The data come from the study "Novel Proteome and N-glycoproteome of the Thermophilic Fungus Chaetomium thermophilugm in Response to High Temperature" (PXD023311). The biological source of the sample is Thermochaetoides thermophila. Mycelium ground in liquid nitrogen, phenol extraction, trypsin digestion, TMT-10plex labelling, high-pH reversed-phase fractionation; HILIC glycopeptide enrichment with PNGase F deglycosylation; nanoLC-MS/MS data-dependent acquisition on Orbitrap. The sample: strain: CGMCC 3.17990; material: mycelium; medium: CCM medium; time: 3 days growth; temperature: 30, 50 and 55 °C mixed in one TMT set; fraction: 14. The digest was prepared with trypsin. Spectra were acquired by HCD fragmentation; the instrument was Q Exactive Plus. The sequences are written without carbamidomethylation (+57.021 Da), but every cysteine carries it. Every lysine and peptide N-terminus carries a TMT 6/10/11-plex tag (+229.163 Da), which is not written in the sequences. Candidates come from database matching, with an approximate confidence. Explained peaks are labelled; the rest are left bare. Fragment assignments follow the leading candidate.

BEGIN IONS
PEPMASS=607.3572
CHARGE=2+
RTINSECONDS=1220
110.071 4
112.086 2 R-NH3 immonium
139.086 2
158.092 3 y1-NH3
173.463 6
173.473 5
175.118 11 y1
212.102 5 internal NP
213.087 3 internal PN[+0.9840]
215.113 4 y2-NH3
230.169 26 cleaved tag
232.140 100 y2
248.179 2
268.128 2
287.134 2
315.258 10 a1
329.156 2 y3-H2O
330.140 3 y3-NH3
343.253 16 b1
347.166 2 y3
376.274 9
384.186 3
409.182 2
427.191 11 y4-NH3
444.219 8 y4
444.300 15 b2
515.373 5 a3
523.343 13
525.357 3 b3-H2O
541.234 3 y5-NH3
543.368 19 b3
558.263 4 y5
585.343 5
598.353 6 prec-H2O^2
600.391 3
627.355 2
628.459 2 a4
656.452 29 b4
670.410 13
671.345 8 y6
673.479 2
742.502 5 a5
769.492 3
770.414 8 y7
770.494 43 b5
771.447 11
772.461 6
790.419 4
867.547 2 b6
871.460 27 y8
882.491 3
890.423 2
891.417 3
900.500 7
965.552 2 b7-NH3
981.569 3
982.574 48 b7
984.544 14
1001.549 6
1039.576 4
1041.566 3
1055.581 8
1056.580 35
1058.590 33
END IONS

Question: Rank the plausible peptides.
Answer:
- LTVLNPN[+0.9840]GR (confidence 99%)

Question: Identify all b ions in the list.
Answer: b1, b2, b3, b4, b5, b6 and b7.

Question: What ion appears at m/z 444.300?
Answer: At m/z 444.300: b2, corresponding to the first 2 residues (LT), charge 1+.

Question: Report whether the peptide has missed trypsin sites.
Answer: None.

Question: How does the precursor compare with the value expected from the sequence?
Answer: The m/z should be 607.3587 in theory, so the error is -2.5 ppm.